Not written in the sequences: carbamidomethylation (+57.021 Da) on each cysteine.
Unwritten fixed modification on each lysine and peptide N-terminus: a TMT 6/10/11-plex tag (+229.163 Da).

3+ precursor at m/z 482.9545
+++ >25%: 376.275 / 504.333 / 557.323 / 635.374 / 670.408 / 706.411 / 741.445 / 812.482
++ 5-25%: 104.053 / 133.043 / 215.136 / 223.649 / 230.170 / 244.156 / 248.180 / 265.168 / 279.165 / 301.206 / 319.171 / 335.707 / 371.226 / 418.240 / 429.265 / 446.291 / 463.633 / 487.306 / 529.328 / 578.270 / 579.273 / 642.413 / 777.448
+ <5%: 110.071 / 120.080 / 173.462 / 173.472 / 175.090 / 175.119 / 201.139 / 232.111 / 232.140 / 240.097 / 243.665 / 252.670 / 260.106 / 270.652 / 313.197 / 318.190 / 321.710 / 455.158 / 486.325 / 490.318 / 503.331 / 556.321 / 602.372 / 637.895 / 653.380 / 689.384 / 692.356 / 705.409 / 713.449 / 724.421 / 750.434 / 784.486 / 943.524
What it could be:
* AQQLAAMQK | very strong, 99%
Modified residues: only the fixed ones
Monoisotopic mass: 1445.8430 Da
Matched intensity: 72%
Cleavages seen: 8 of 8
Measured neutral mass: 1445.842 Da
Order taken from the database: none
Fragment assignments: 557.323 b3, 504.333 y2, 376.275 y1, 706.411 y4, 635.374 y3, 670.408 b4, 741.445 b5, 812.482 b6, 429.265 b2, 487.306 y2-NH3, 230.170 intact tag, 777.448 y5, 104.053 imm M, 529.328 a3, 301.206 b1, 244.156 y2-NH3 2+, 642.413 a4, 486.325 y2-H2O, 318.190 y3 2+, 252.670 y2 2+, 260.106 internal MQ, 713.449 a5, 689.384 y4-NH3, 784.486 a6, 653.380 b4-NH3, 943.524 b7, 232.111 internal MQ-CO, 724.421 b5-NH3

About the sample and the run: Species of origin: Thermochaetoides thermophila. Sample details: strain: CGMCC 3.17990; material: mycelium; medium: CCM medium; time: 3 days growth; temperature: 30, 50 and 55 °C mixed in one TMT set; fraction: 1. Enzyme: trypsin. MS2 spectra: HCD, acquired on Q Exactive Plus.